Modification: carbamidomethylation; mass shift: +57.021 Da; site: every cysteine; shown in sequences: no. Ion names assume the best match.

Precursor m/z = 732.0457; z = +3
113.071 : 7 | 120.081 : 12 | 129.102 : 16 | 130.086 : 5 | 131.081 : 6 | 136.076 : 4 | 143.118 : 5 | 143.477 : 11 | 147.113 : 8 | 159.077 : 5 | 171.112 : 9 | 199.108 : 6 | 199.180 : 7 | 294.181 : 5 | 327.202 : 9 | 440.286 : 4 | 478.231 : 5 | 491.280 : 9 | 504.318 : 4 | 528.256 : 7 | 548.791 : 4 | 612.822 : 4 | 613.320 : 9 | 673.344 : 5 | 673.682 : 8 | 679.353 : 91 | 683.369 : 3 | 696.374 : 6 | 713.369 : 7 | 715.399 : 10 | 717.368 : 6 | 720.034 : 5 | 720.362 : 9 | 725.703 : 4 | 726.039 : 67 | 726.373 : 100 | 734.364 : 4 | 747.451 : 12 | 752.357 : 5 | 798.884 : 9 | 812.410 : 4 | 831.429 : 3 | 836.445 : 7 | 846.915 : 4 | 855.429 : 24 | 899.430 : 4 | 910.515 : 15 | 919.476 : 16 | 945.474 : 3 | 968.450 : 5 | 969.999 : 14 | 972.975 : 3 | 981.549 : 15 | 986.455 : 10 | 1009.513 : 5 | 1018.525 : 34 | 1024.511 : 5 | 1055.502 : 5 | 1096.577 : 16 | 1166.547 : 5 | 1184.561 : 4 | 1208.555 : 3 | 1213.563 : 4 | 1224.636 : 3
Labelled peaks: y1 147.113; y2 294.181; y4 504.318; y6 747.451; y7 910.515; y8 981.549; y8^2 491.280; y9 1096.577; y9^2 548.791; y10 1224.636; y10^2 612.822; y12^2 734.364; y13^2 798.884; y14^2 855.429; y15^2 919.476; y16^2 969.999; y17^2 1018.525; y17^3 679.353; b2 159.077; b11 1213.563; b18^2 1024.511; y1-H2O 129.102; y1-NH3 130.086; y14-NH3^2 846.915; y17-H2O^2 1009.513; a2 131.081; precursor-H2O^3 726.039; precursor-NH3^3 726.373; internal TP-CO 171.112; internal TP 199.108; internal PTK 327.202; internal PTKL 440.286; internal PTKLEN 683.369; Imm-F 120.081; Imm-Y 136.076
Best match: GTPTKLENEQDAYSRPLFK
Posterior probability: 99%
Monoisotopic mass: 2193.1066 Da | Precursor mass error: +3.9 ppm | Explained intensity: 76% | Backbone bonds with an ion: 14 of 18 | Protein match: Condensin complex subunit 1 (dpy-28, Q9U2M1) | Protein positions: 900-918 | Protein's organism: Caenorhabditis elegans

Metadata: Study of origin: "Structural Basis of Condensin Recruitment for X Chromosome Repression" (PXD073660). Organism(s): Caenorhabditis elegans. The study asks how the C. elegans dosage compensation condensin IDC is recruited to the X chromosomes and identifies SDC-3 as an adaptor binding the DPY-27 elbow. Purified recombinant condensin IDC subcomplexes and SDC-3 fragments were cross-linked with BS3 and analysed by cross-linking mass spectrometry to support cryo-EM structural modelling. Conditions of this sample: treatment: BS3 cross-linking; dose: 0.5 mM BS3; extract: in-gel trypsin digest of cross-linked bands. Protease: trypsin. For these measurements the instrument was Orbitrap Ascend.